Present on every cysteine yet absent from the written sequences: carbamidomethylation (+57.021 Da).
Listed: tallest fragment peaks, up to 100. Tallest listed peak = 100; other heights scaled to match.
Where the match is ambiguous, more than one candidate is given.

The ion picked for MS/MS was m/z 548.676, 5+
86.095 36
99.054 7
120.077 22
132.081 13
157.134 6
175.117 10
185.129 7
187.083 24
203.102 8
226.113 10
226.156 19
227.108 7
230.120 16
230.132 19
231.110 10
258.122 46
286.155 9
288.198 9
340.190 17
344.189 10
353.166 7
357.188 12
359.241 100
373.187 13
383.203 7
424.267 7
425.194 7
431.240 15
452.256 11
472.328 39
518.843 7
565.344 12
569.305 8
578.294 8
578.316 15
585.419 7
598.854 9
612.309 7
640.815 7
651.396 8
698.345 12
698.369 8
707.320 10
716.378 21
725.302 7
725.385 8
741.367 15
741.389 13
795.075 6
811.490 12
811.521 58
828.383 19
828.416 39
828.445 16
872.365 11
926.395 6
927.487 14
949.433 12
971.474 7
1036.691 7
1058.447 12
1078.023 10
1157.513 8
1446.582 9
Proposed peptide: AWVWNTHADFADECPKPELLAIR
Confidence: very likely, 90%
Formula: C125H183N33O35S; Calculated monoisotopic mass: 2738.3275 Da; Matched intensity: 35%; Protein: Ran-specific GTPase-activating protein (RANBP1, P43487); Residues: 119-141; Precursor neutral mass: 2738.344 Da
Interpreted peaks:
86.095,L/I immonium
120.077,F immonium
175.117,y1
230.132,a2
258.122,b2
288.198,y2
357.188,b3
359.241,y3
472.328,y4
585.419,y5
598.854,y10++
811.490,y7
949.433,b8-NH3

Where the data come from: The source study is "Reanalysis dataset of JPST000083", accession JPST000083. The sample analysed here came from Homo sapiens. Conditions of this sample: strain: 414C2 induced pluripotent stem cell line; material: cells. Digest: trypsin. The experiment used TripleTOF 5600 as its mass spectrometer.